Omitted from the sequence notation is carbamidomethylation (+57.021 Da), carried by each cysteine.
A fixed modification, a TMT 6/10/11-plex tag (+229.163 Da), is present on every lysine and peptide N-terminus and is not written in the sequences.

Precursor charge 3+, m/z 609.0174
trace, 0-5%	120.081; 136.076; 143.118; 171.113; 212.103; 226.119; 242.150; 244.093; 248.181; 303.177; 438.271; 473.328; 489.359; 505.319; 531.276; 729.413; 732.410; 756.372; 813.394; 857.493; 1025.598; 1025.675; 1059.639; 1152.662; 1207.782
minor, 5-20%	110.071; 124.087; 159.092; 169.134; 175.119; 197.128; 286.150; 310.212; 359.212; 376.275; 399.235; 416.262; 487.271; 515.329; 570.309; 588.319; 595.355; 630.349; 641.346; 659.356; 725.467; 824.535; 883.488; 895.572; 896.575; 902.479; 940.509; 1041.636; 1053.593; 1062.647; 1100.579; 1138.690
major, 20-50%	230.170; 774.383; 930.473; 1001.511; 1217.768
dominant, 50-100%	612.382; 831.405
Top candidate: EQTADGVAVIPVLQR
ID confidence: 0.99
Alternative assignments: none found
Modifications: only the fixed ones
Chemical formula: C77[13C]4H138N21[15N]O25
Theoretical neutral mass: 1824.0308 Da
Precursor error: -0.2 ppm
Intensity explained: 72%
Bond coverage: 14 of 14
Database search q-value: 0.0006
Protein: ADP-sugar pyrophosphatase (NUDT5, Q9UKK9)
Protein positions: 56-70
Order not fixed by the main ion series: none
Peak labels: internal VA-CO = 143.118, internal PV-CO = 169.134, internal VA = 171.113, y1 = 175.119, internal PV = 197.128, tag ion = 230.170, internal LQ = 242.150, internal ADG = 244.093, y2-NH3 = 286.150, y2 = 303.177, internal VIP = 310.212, b1 = 359.212, y3-NH3 = 399.235, y3 = 416.262, internal PVLQ = 438.271, b2 = 487.271, y4 = 515.329, b3-H2O = 570.309, b3 = 588.319, y5-NH3 = 595.355, y5 = 612.382, b4-H2O = 641.346, b4 = 659.356, y6 = 725.467, b5-H2O = 756.372, b5 = 774.383, b6-H2O = 813.394, y7 = 824.535, b6 = 831.405, y8 = 895.572, a7 = 902.479, b7 = 930.473, b8 = 1001.511, b9 = 1100.579

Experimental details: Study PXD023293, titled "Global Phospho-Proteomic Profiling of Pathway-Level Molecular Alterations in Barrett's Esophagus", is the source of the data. Organism: Homo sapiens. Sample details: material: esophageal biopsy; multiplexed: Barrett's esophagus, paired adjacent normal and non-Barrett's control biopsies. Peptides were generated by digestion with trypsin. Which instrument? Q Exactive HF-X. The peak lists were processed by MaxQuant, which moves fragments of known charge to their 1+ m/z.